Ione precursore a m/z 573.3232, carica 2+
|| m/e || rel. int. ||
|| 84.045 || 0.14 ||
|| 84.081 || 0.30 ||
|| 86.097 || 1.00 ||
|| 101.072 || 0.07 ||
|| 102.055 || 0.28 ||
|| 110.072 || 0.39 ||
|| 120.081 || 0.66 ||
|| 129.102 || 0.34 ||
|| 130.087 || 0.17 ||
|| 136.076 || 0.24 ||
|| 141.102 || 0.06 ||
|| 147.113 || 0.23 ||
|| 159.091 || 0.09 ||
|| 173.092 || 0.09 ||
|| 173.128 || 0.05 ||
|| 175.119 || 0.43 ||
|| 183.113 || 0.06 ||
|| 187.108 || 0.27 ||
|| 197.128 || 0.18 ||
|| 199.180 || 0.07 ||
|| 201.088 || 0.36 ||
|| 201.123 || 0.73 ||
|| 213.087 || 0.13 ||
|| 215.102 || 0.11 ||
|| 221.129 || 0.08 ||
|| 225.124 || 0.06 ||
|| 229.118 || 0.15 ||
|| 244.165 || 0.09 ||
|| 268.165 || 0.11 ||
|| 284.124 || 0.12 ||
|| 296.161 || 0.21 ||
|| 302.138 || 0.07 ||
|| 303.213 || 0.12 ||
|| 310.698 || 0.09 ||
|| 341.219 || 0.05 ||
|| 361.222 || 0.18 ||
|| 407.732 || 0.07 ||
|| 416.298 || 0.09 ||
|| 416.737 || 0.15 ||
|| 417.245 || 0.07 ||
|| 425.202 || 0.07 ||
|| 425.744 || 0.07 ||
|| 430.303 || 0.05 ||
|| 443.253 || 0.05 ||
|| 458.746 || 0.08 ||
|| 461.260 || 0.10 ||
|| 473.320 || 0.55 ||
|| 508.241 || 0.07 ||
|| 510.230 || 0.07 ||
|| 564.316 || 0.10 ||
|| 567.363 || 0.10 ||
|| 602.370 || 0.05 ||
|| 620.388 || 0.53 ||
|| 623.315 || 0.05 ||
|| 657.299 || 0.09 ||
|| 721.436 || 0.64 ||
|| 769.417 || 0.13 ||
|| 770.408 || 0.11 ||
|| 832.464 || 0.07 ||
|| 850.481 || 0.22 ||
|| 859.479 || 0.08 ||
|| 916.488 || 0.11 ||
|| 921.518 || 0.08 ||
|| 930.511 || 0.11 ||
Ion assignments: 86.10 [imm. L/I], 120.08 [imm. F], 721.44 [y6], 473.32 [y4], 620.39 [y5], 175.12 [y1], 201.09 [int. AE], 84.08 [imm. K-NH3], 102.06 [imm. E], 850.48 [y7], 296.16 [b3], 361.22 [y6 2+], 197.13 [a2], 416.74 [y7-H2O 2+], 84.05 [a1], 303.21 [y2], 268.17 [a3], 461.26 [y8 2+], 564.32 [p-H2O 2+], 173.09 [int. AE-CO], 416.30 [y3], 310.70 [y5 2+], 921.52 [y8], 101.07 [imm. Q], 832.46 [y7-H2O], 425.74 [y7 2+], 425.20 [b4], 508.24 [b5-H2O], 225.12 [b2]
First choice: [Gln->pyro-Glu]-QLAETFGLKR (fairly high, 90%)
Modifications: cyclisation to pyroglutamate on the N-terminus
Elemental formula: C52H84N14O15
Precursor mass error: +6.8 ppm
Matched intensity: 60%
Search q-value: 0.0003
Likely also present: DLFSDHGLLK, 2+, precursor 572.80. Ions: 147.11 [y1], 229.12 [b2], 430.30 [y4], 567.36 [y5], 769.42 [y7], 916.49 [y8]

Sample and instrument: This sample is of Trichuris suis origin. The sample was digested using trypsin. The instrument used was Q Exactive.